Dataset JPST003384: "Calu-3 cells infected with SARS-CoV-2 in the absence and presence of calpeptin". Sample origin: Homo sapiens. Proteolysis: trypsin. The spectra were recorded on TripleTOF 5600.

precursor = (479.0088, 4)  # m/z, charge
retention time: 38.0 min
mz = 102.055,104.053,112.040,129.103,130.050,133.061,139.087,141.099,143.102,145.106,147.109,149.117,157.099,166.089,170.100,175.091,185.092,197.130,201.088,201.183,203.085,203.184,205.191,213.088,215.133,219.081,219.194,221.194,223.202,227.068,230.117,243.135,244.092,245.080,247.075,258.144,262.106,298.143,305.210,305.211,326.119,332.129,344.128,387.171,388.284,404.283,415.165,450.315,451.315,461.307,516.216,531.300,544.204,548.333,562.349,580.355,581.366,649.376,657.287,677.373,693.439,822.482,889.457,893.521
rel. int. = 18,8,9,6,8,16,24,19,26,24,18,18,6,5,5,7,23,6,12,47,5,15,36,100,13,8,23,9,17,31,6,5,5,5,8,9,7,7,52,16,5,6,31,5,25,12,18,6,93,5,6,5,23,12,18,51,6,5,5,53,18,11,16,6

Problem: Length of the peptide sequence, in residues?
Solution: The peptide is 11 residues long.

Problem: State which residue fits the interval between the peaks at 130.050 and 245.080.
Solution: The two peaks differ by 115.030; this matches aspartate (D), residue mass 115.027.

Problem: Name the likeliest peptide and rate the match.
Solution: [Acetyl]-SDK[iTRAQ8plex]PDMAEIEK[iTRAQ8plex]
How sure: almost certain, 99%
Next best: none

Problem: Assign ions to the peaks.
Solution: y1 = 451.315 | y2 = 580.355 | y3 = 693.439 | y4 = 822.482 | y5 = 893.521 | b1 = 130.050 | b2 = 245.080 | b3 = 677.373 | b5 = 889.457 | y2-H2O = 562.349 | b2-H2O = 227.068 | a1 = 102.055 | a3 = 649.376 | int. PDM = 344.128 | int. PDMA = 415.165 | int. PDMAE = 544.204 | int. PDMAEI = 657.287 | imm. M = 104.053 | whole tag = 305.211

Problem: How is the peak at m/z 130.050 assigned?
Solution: The ion observed at m/z 130.050 is b1. It represents the first residue (S), charge 1+.